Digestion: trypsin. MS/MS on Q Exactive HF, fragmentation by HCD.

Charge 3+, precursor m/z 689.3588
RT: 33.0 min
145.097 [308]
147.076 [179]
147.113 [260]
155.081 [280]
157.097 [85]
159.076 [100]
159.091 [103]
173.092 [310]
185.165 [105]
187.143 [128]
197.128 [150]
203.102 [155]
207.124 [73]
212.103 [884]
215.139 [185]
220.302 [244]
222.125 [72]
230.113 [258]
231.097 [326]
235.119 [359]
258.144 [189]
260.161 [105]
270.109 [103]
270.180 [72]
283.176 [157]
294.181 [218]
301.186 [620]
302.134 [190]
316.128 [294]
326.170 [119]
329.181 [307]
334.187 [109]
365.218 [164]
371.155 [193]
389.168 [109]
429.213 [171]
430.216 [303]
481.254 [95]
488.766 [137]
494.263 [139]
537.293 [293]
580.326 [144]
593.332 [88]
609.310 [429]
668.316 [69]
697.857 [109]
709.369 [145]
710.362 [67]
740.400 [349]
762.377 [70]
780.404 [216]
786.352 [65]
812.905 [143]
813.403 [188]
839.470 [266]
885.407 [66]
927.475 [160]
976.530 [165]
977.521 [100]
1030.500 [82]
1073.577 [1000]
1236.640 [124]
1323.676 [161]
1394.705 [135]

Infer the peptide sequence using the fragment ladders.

Neutral mass 2065.055 Da (precursor m/z 689.3588, 3+).

With water plus a proton (19.018) as the starting point, the y ladder from the C-terminus reads:
y1 147.113: +128.095 = K
y2 294.181: +147.068 = F
y3 365.218: +71.037 = A
y4 494.263: +129.045 = E
y5 593.332: +99.069 = V
y6 740.400: +147.068 = F
y7 839.470: +99.070 = V
y8 976.530: +137.060 = H
y9 1073.577: +97.047 = P
y10 1236.640: +163.063 = Y
y11 1323.676: +87.036 = S
y12 1394.705: +71.029 = A
Delta (MH+ - last y): 671.36 = a gap, left open

b series, N-terminal end first, starting from the mass of a proton (1.007):
b2 173.092: +172.085 = a gap that could be A + T
b3 230.113: +57.021 = G
b4 329.181: +99.068 = V

Across the two ladders, b 329.181 to the complement of y 1394.705: 343.18 = a gap, left open

Partial sequence: (172.085 Da)GV(343.18 Da)ASYPHVFVEAFK.

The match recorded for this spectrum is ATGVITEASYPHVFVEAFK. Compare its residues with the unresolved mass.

172.085: AT, 172.085 by calculation
343.18: ITE, 343.174 by calculation
Total: 2065.052 Da calculated, 2065.055 Da from the precursor.

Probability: 0.99
Interpreted peaks:
a2 145.097
y1 147.113
b2-H2O 155.081
int. GV 157.097
int. TG 159.076
b2 173.092
int. IT-CO 187.143
int. IT-H2O 197.128
int. TE-CO 203.102
int. PH-CO 207.124
b3-H2O 212.103
int. IT 215.139
b3 230.113
int. TE 231.097
int. PH 235.119
int. TGV 258.144
int. GVI 270.180
y2 294.181
a4 301.186
int. TEA 302.134
b4 329.181
int. PHV 334.187
y3 365.218
int. TEAS 389.168
int. PHVF 481.254
y8++ 488.766
y4 494.263
y9++ 537.293
int. PHVFV 580.326
y5 593.332
y12++ 697.857
int. PHVFVE 709.369
y6 740.400
y13++ 762.377
y14++ 812.905
y14++ iso1 813.403
y7 839.470
y8 976.530
y9 1073.577
y10 1236.640
y11 1323.676
y12 1394.705